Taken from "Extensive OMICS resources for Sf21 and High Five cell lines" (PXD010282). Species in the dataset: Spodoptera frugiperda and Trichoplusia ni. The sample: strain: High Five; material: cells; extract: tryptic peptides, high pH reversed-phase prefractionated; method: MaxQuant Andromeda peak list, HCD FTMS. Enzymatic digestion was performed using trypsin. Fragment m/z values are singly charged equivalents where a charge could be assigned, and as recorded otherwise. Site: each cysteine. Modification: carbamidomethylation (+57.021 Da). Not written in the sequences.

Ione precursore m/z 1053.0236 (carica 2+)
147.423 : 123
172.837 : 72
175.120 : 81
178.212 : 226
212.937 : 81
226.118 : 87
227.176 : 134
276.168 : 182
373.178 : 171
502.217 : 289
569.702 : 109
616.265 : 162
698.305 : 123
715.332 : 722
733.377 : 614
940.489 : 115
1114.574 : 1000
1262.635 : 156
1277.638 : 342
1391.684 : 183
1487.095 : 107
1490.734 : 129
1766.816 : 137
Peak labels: 733.377 y7, 1114.574 y11, 1277.638 y12 +Y, 373.178 b3 +[Carbamyl]-SIE, 502.217 b4 +E, 616.265 b5 +N, 715.332 b6 +V, 226.118 b2-H2O, 698.305 b6-NH3
Suggested sequence: [Carbamyl]-SIEENVIYPGVQPTTAESK - toss-up
Precursor neutral mass: 2104.033 Da